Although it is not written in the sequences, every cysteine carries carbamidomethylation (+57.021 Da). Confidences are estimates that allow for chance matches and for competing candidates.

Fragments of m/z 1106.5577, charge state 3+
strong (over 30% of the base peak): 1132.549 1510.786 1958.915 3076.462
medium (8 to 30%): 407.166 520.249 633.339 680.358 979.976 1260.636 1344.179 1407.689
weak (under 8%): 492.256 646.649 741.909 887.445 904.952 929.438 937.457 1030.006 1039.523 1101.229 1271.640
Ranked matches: {"[-17.0265]-QASHLLKYDSTLGIFDADVKPSGDSALSVDGK": "probable"}
PTMs: cyclisation to pyroglutamate on the N-terminus; Calculated mass: 3316.6463 Da; Cleavages seen: 9 of 31; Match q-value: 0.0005; Precursor neutral mass: 3316.651 Da; Residues the ladder does not order: Q1-H4, K7-D9, S10-I14, F15-D18, P21-D24, S25-K32
Fragment assignments: 1132.549 (y12) | 1958.915 (b18) | 1510.786 (b14) | 520.249 (b5) | 407.166 (b4) | 680.358 (y14++) | 979.976 (b18++) | 633.339 (b6) | 1260.636 (y13) | 1271.640 (b24++) | 1039.523 (b9) | 492.256 (a5)

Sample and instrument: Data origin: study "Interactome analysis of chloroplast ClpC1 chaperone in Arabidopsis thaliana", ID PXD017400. Origin (species): Arabidopsis thaliana. The sample: material: rosette leaf, StrepTactin affinity eluate. Enzyme: trypsin. The mass spectrometer was Q Exactive.